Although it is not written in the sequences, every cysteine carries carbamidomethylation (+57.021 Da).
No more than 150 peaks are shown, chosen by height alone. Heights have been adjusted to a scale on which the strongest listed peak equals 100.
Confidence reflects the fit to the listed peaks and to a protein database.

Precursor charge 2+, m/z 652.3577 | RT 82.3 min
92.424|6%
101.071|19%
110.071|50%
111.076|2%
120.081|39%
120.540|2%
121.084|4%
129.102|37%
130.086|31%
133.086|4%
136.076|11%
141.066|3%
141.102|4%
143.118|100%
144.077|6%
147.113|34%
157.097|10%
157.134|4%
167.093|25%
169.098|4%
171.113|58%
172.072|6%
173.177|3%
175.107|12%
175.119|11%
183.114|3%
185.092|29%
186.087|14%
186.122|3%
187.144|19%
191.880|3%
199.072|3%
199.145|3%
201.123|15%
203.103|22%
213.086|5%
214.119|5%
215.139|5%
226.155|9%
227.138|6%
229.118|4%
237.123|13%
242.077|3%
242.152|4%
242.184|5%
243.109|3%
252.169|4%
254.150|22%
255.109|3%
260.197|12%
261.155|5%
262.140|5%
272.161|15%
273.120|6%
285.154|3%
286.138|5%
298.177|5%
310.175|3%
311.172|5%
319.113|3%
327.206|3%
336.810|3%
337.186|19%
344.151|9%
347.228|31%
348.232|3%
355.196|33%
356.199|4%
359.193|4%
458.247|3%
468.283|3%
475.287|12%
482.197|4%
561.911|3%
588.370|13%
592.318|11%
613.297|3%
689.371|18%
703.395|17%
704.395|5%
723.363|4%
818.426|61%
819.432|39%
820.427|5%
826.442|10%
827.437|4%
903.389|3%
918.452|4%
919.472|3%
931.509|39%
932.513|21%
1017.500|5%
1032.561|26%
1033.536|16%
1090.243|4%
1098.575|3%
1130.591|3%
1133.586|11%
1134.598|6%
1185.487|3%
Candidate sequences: {"GLTTIDDLQSLK": "99%"}
PTMs: none
Precursor mass error: -1.7 ppm
Explained intensity: 61%
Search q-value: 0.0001
Neutral mass: 1302.701 Da
Assigned peaks: 147.113 y1+, 260.197 y2+, 347.228 y3+, 475.287 y4+, 588.370 y5+, 703.395 y6+, 818.426 y7+, 931.509 y8+, 1032.561 y9+, 171.113 b2+, 272.161 b3+, 129.102 y1-H2O+, 130.086 y1-NH3+, 242.184 y2-H2O+, 254.150 b3-H2O+, 355.196 b4-H2O+, 468.283 b5-H2O+, 143.118 a2+, 175.107 int. TT-CO, 183.114 int. SL-H2O, 185.092 int. TT-H2O, 187.144 int. LT-CO, 201.123 int. SL, 203.103 int. TT, 215.139 int. LT, 229.118 int. ID, 242.152 int. LQ, 101.071 imm. Q, 348.232 y3+ isotope, 356.199 b4-H2O+ isotope, 704.395 y6+ isotope, 819.432 y7+ isotope, 932.513 y8+ isotope

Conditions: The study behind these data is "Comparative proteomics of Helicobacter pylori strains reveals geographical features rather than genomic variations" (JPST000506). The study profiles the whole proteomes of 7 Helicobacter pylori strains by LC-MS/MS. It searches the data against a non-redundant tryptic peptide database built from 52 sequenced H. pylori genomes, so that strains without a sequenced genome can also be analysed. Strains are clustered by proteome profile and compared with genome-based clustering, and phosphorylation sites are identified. Conditions of this sample: organism: Helicobacter pylori. Enzymatic digestion was performed using trypsin.